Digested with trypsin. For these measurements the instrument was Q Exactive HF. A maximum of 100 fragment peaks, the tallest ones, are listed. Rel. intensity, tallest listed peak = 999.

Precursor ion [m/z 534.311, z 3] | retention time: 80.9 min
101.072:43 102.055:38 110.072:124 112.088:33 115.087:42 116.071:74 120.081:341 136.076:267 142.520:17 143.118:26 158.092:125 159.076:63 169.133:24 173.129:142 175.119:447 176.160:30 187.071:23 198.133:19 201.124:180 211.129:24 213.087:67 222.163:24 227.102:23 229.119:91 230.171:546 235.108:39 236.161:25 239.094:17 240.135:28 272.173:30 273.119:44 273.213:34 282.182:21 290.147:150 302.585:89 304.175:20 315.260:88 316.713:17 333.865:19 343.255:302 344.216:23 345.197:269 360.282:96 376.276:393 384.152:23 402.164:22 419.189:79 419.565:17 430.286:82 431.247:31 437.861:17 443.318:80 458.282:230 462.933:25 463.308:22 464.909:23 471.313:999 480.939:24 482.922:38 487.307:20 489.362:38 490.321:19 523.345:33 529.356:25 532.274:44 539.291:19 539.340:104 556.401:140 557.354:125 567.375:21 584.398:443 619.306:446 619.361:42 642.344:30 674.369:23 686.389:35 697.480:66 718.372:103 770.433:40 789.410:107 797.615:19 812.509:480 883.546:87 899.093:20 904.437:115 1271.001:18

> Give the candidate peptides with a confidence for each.
[TMT6plex]-LQILDAVSLEDR (high, 99%)

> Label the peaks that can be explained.
175.119 y1+, 290.147 y2+, 419.189 y3+, 532.274 y4+, 619.306 y5+, 718.372 y6+, 789.410 y7+, 904.437 y8+, 343.255 b1+, 471.313 b2+, 584.398 b3+, 697.480 b4+, 812.509 b5+, 883.546 b6+, 158.092 y1-NH3+, 273.119 y2-NH3+, 402.164 y3-NH3+, 567.375 b3-NH3+, 315.260 a1+, 443.318 a2+, 556.401 a3+, 159.076 int(DA-CO), 173.129 int(SL-CO), 187.071 int(DA), 201.124 int(SL), 229.119 int(LD), 101.072 imm Q, 102.055 imm E, 112.088 imm R-NH3, 230.171 intact tag

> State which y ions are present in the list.
y1, y2, y3, y4, y5, y6, y7 and y8.

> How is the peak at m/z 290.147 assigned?
The annotation at m/z 290.147 is y2+, which stands for the last 2 residues (DR), charge 1+.

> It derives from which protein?
Lon protease homolog 2, peroxisomal (Lonp2, Q9DBN5), residues 199 to 210.

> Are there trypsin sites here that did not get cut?
No, none.